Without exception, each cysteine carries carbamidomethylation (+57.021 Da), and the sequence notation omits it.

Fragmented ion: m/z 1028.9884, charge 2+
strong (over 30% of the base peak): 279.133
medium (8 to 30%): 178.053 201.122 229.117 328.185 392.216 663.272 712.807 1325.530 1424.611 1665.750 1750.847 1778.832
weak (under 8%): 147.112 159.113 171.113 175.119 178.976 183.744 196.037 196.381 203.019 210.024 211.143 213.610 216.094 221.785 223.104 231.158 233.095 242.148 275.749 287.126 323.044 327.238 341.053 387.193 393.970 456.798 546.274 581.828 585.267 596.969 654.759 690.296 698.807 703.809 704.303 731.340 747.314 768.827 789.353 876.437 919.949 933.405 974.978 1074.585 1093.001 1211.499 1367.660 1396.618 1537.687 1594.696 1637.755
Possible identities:
  MTEVNRSDYDNVIGALPY - 99%
Mods: none
Matched intensity: 71%
Bonds covered: 10 of 17
Observed mass: 2055.962 Da
Peptide ends: one end was not made by the enzyme
Residues the ladder does not order: M1-T2, E3-R6, S7-D8, Y9-D10, P17-Y18
Ion assignments:
279.13,y2
392.22,y3
233.10,b2
731.34,b6
933.41,b8
1211.50,b10
1325.53,b11
663.27,b11^2
1424.61,b12
712.81,b12^2
1537.69,b13
1594.70,b14
1665.75,b15
1778.83,b16
654.76,b11-NH3^2
703.81,b12-H2O^2
789.35,b14-NH3^2
1396.62,a12
1637.76,a15
1750.85,a16
171.11,int IG
201.12,int EV-CO
211.14,int LP
229.12,int EV
242.15,int IGA

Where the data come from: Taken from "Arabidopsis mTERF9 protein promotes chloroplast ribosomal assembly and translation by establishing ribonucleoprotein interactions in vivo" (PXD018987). The specimen is from Arabidopsis thaliana. The peptides result from digestion with trypsin. Measured on Q Exactive.